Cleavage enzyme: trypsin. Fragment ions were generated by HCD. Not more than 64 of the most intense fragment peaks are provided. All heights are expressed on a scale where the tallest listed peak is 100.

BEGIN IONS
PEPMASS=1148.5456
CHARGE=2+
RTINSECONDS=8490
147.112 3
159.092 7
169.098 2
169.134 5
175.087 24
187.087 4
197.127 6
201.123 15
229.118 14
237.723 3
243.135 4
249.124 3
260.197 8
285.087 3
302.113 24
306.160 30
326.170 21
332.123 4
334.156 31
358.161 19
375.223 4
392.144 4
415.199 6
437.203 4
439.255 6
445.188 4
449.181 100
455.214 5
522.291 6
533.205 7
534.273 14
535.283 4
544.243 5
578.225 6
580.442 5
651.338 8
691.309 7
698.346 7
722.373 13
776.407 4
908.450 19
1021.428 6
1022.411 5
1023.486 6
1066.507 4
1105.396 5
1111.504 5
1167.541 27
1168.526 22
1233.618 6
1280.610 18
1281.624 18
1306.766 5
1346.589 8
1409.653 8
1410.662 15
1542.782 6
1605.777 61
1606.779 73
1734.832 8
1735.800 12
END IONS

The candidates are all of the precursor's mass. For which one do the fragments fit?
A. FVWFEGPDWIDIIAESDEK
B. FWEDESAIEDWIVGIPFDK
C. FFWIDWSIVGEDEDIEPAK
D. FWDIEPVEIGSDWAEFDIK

D.

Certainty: confident, 99%
Ion assignments: 147.112 y1, 260.197 y2, 375.223 y3, 522.291 y4, 651.338 y5, 722.373 y6, 908.450 y7, 1023.486 y8, 1167.541 y10, 1280.610 y11, 1409.653 y12, 1605.777 y14, 1734.832 y15, 334.156 b2, 449.181 b3, 691.309 b5, 1066.507 y18-NH3 2+, 306.160 a2, 169.134 int(PV-CO), 197.127 int(PV), 201.123 int(DI-CO), 229.118 int(DI), 243.135 int(IE), 302.113 int(WD), 326.170 int(EPV), 358.161 int(DIE), 392.144 int(EFD), 415.199 int(WDI), 439.255 int(IEPV), 455.214 int(DIEP), 544.243 int(WDIE), 159.092 Imm-W, 1281.624 y11 13C, 1606.779 y14 13C